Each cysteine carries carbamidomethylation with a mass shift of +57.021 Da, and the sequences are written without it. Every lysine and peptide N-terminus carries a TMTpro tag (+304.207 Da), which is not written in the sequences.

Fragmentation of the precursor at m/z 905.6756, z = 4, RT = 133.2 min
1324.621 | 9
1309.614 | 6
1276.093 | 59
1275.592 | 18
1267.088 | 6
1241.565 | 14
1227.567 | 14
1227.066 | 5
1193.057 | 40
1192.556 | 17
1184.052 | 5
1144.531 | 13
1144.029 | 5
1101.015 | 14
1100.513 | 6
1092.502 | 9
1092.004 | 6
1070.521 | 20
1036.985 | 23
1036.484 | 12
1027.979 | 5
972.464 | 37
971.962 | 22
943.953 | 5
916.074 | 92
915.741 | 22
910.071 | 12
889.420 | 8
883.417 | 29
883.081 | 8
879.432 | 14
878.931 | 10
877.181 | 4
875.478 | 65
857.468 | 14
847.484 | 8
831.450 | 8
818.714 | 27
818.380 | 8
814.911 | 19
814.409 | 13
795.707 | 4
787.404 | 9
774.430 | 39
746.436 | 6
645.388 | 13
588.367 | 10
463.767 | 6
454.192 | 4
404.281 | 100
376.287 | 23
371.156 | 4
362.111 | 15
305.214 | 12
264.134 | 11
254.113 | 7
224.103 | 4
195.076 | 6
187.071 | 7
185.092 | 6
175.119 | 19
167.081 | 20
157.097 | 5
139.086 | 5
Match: VPSGETPPS[+79.9663]PSQEGEEGSGLSRPGEAGLGGQER - firm, 98%
PTMs: phosphorylation on S9; Formula: C140[13C]7H237N42[15N]2O60P; Matched intensity: 68%; Backbone bonds with an ion: 15 of 32; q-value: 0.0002; Organism: Homo sapiens; Residues whose order the peaks leave open: P2-S3, P7-S9, G14-E15, G17-R22, P23-E25, A26-E32
Peak assignments:
* 157.10 = internal PS-CO
* 167.08 = internal PS-H2O
* 175.12 = y1
* 185.09 = internal PS
* 187.07 = internal GE
* 305.21 = tag ion
* 362.11 = internal PPS[+79.9663]
* 371.16 = internal PSGE
* 376.29 = a1
* 404.28 = b1
* 588.37 = b3
* 645.39 = b4
* 746.44 = a5
* 774.43 = b5
* 787.40 = y8
* 814.41 = y17 2+
* 814.91 = y17 2+ isotope
* 847.48 = a6
* 857.47 = b6-H2O
* 875.48 = b6
* 878.93 = y18 2+
* 879.43 = y18 2+ isotope
* 915.74 = y27 3+
* 971.96 = y20 2+
* 972.46 = y20 2+ isotope
* 1027.98 = y21-NH3 2+
* 1036.48 = y21 2+
* 1036.99 = y21 2+ isotope
* 1070.52 = y11
* 1092.00 = y22-NH3 2+
* 1092.50 = y22-NH3 2+ isotope
* 1100.51 = y22 2+
* 1101.02 = y22 2+ isotope
* 1144.03 = y23 2+
* 1144.53 = y23 2+ isotope
* 1184.05 = y24-NH3 2+
* 1192.56 = y24 2+
* 1193.06 = y24 2+ isotope
* 1227.07 = y25-H3PO4 2+
* 1227.57 = y25-H3PO4 2+ isotope
* 1275.59 = b22 2+

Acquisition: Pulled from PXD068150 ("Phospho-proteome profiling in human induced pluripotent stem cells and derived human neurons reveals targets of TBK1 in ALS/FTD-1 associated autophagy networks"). In terms of species, the sample is from Homo sapiens. Experimental condition: method: TMTpro 18-plex, Orbitrap HCD MS2. Protein digestion was performed with trypsin. Frag. method: HCD.